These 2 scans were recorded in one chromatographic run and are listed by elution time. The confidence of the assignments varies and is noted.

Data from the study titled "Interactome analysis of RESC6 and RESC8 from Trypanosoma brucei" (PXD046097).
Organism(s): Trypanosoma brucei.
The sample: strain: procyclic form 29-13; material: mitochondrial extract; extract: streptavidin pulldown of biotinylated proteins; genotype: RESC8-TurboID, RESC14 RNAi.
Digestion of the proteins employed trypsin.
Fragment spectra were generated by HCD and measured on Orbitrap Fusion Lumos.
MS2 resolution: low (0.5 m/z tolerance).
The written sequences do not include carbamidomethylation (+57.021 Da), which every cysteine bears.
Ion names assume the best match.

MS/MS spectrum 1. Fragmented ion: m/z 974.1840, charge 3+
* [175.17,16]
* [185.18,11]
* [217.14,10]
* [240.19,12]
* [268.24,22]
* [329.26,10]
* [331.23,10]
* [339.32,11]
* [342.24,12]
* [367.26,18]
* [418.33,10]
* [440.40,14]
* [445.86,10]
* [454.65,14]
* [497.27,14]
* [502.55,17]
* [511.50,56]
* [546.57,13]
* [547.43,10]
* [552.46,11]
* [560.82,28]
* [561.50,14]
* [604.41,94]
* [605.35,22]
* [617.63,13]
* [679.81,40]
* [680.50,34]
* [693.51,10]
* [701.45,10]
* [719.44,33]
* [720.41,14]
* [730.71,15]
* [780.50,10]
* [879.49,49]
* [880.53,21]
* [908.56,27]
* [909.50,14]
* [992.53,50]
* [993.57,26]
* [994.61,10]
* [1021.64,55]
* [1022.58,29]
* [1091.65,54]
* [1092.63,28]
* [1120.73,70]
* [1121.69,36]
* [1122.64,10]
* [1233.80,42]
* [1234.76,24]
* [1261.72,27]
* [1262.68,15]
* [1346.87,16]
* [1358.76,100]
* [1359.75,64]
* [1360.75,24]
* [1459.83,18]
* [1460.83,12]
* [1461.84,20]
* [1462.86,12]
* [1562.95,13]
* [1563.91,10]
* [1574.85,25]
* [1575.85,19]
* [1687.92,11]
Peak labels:
y1 +R: 175.17
y3 +KD: 418.33
y5 +GE: 604.41
y6 +N(+0.98): 719.44
y7 +C: 879.49
y7++: 440.40
y8 +I: 992.53
y9 +V: 1091.65
y9++: 546.57
y11 +GI: 1261.72
y12 +P: 1358.76
y12++: 679.81
y13 +T: 1459.83
y13++: 730.71
y14 +D: 1574.85
y15 +L: 1687.92
b4: 329.26
b8: 780.50
b9 +Q: 908.56
b10++ +L: 511.50
b11 +V: 1120.73
b11++: 560.82
b12 +L: 1233.80
b12++: 617.63
b13 +L: 1346.87
b14 +D: 1461.84
b15 +T: 1562.95
y6-H2O: 701.45
b10 or b20++: 1021.64
y5 M+1: 605.35
y6 M+1: 720.41
y7 M+1: 880.53
b9 M+1: 909.50
y8 M+1: 993.57
y9 M+1: 1092.63
b12 M+1: 1234.76
y11 M+1: 1262.68
y12 M+1: 1359.75
y13 M+1: 1460.83
b14 M+1: 1462.86
b15 M+1: 1563.91
y14 M+1: 1575.85
Proposed sequence: GVATVHNTQLVLLDTPGIVICN(+0.98)GEKDR
Reliability: good, 95%

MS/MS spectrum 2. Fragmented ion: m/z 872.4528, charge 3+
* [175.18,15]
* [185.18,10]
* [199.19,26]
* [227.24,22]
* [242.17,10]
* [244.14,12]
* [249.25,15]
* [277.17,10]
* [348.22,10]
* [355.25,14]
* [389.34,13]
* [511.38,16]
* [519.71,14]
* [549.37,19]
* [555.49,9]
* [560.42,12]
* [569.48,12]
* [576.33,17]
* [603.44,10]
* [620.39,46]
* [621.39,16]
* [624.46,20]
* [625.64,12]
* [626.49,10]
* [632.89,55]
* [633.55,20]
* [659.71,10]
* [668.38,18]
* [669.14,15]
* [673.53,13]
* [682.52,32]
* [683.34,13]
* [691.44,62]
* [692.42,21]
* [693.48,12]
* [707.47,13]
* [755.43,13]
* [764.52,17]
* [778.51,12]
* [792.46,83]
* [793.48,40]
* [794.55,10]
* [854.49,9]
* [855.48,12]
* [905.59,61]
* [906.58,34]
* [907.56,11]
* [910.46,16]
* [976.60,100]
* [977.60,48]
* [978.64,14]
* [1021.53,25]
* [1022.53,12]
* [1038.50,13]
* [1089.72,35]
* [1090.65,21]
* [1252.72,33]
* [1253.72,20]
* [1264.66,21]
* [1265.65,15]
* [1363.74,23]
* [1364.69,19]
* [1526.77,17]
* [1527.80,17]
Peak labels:
y1 +R: 175.18
y3 +TL: 389.34
y4 +C: 549.37
y5 +A: 620.39
y6 +A: 691.44
y7 +T: 792.46
y8 +L: 905.59
y9 +A: 976.60
y10 +I: 1089.72
y11 +Y: 1252.72
b2 +IL: 227.24
b3 +Q: 355.25
b7: 778.51
b9 +N(+0.98)Q: 1021.53
b9++: 511.38
b11 +QD: 1264.66
b11++: 632.89
b12 +V: 1363.74
b12++: 682.52
b13 +Y: 1526.77
a2: 199.19
y5 M+1: 621.39
y6 M+1: 692.42
y7 M+1: 793.48
y8 M+1: 906.58
y9 M+1: 977.60
b9 M+1: 1022.53
y10 M+1: 1090.65
y11 M+1: 1253.72
b11 M+1: 1265.65
b12 M+1: 1364.69
b13 M+1: 1527.80
Proposed sequence: ILQSAQHN(+0.98)QQDVYIALTAACTLR
Reliability: tentative, 50%
Not ruled out: ILQSAQHNQ(+0.98)QDVYIALTAACTLR - tentative, 40%; ILQSAQ(+0.98)HNQQDVYIALTAACTLR - speculative, 5%